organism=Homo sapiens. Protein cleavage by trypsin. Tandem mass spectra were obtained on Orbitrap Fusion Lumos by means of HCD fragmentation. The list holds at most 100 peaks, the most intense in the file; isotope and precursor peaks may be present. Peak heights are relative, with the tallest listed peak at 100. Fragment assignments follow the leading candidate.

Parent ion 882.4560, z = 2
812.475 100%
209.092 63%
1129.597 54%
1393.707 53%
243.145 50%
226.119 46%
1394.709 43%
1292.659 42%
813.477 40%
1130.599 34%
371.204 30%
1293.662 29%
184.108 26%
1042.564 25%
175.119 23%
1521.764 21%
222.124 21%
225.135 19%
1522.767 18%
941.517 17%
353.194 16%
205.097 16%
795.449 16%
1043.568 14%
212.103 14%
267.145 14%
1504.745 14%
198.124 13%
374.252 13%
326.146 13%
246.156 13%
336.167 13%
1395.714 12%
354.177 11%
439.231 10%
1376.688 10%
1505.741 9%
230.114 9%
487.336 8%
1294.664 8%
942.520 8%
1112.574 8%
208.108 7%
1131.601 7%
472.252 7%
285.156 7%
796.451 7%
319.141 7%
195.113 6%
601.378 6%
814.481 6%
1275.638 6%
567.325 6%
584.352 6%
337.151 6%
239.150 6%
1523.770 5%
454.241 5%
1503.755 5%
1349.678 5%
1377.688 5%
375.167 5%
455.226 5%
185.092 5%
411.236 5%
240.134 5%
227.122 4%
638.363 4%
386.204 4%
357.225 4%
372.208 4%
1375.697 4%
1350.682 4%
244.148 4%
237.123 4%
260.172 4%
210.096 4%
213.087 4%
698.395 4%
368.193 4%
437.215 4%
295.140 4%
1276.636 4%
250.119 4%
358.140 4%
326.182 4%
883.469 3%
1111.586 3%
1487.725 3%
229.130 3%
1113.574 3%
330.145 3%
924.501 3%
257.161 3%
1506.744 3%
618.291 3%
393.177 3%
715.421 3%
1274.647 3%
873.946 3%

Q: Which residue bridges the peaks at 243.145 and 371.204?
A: The spacing of 128.059 matches glutamine (Q), whose residue mass is 128.059.

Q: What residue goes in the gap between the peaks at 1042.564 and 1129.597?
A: The gap is 87.033, which matches serine (S), residue mass 87.032.

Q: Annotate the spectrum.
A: 175.119 = y1, 184.108 = int PN-28, 212.103 = int PN, 225.135 = b2-18, 226.119 = b2-17, 227.122 = b2-17 isotope, 229.130 = y2-17, 230.114 = int QT, 243.145 = b2, 244.148 = b2 isotope, 246.156 = y2, 257.161 = int KQ, 326.146 = int PNN, 353.194 = b3-18, 354.177 = b3-17, 357.225 = y3-17, 371.204 = b3, 372.208 = b3 isotope, 374.252 = y3, 375.167 = int QTY-18, 393.177 = int QTY, 439.231 = int PNNL, 454.241 = b4-18, 455.226 = b4-17, 472.252 = b4, 487.336 = y4, 567.325 = int PNNLK, 584.352 = y5-17, 601.378 = y5, 618.291 = b5-17, 638.363 = int PNNLKA, 698.395 = y6-17, 715.421 = y6, 795.449 = y7-17, 796.451 = y7-17 isotope, 812.475 = y7, 813.477 = y7 isotope, 814.481 = y7 2nd isotope, 873.946 = precursor-17^2+, 941.517 = y8, 942.520 = y8 isotope, 1042.564 = y9, 1043.568 = y9 isotope, 1111.586 = y10-18, 1112.574 = y10-17, 1113.574 = y10-17 isotope, 1129.597 = y10, 1130.599 = y10 isotope, 1131.601 = y10 2nd isotope, 1274.647 = y11-18, 1275.638 = y11-17, 1276.636 = y11-17 isotope, 1292.659 = y11, 1293.662 = y11 isotope, 1294.664 = y11 2nd isotope, 1375.697 = y12-18, 1376.688 = y12-17, 1377.688 = y12-17 isotope, 1393.707 = y12, 1394.709 = y12 isotope, 1395.714 = y12 2nd isotope, 1503.755 = y13-18, 1504.745 = y13-17, 1505.741 = y13-17 isotope, 1506.744 = y13-17 2nd isotope, 1521.764 = y13, 1522.767 = y13 isotope, 1523.770 = y13 2nd isotope

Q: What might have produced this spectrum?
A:
1. NKQTYSTEPNNLKAR, probability 99%

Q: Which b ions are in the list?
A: b2, b3 and b4.

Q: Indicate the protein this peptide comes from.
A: Large ribosomal subunit protein eL28 (RPL28, P46779), residues 21 to 35.

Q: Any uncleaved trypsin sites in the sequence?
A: Yes, 2; the enzyme did not cut after K2 and K13.